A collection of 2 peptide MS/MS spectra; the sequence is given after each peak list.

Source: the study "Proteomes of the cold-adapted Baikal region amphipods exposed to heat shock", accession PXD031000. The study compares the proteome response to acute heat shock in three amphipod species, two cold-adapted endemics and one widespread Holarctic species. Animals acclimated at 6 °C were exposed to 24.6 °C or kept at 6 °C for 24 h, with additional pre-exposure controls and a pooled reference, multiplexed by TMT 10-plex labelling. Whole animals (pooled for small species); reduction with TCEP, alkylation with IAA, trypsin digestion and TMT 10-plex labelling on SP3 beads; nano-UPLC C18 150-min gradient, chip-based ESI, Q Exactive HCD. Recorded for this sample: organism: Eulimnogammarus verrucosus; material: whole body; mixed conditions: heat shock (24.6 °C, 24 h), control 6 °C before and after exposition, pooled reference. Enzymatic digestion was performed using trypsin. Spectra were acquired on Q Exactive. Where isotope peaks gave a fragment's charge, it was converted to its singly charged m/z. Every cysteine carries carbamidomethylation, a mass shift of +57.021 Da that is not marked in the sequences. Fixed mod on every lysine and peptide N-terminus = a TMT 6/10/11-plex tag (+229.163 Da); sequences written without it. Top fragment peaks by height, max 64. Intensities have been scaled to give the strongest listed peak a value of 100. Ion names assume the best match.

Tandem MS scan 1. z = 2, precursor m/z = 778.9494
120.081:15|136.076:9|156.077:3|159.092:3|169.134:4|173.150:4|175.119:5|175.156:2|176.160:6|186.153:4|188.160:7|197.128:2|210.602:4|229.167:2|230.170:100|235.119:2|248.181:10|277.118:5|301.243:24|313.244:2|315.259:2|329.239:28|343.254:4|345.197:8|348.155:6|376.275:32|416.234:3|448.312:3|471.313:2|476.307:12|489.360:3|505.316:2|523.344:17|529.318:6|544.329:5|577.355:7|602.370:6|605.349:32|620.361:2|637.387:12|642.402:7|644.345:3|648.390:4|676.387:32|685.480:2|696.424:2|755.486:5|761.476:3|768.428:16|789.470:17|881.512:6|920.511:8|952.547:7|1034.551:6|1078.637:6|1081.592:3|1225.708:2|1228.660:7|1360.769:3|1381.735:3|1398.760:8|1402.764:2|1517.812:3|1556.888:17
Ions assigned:
230.170 tag ion
376.275 y1
676.387 b4
605.349 b3
789.470 b5
1556.888 parent
523.344 y2
768.428 y4
120.081 imm. F
637.387 y3
920.511 b6
577.355 a3
952.547 y6
881.512 y5
1034.551 b7
648.390 a4
343.254 b1
761.476 a5
620.361 y3-NH3
315.259 a1
ID: LFDAIMNFK, probability 0.99

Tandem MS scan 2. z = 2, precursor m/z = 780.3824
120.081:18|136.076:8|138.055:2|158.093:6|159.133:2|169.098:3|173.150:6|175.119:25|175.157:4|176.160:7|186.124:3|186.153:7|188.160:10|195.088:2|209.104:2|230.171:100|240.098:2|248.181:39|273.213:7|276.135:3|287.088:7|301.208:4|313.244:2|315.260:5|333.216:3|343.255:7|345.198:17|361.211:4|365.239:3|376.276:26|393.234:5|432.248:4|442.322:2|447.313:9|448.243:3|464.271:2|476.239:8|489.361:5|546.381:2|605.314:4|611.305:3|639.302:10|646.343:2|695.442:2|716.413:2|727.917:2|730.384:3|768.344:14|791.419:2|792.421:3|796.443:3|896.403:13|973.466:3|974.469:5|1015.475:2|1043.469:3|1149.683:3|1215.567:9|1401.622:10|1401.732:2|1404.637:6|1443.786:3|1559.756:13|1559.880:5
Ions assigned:
230.171 tag ion
175.119 y1
120.081 imm. F
345.198 b1
768.344 b4
896.403 b5
639.302 b3
136.076 imm. Y
476.239 b2
158.093 y1-NH3
792.421 y6 isotope
611.305 a3
1043.469 b6
448.243 a2
791.419 y6
1015.475 a6
ID: DMYEQFQNVR picked at isotope +1, probability 0.99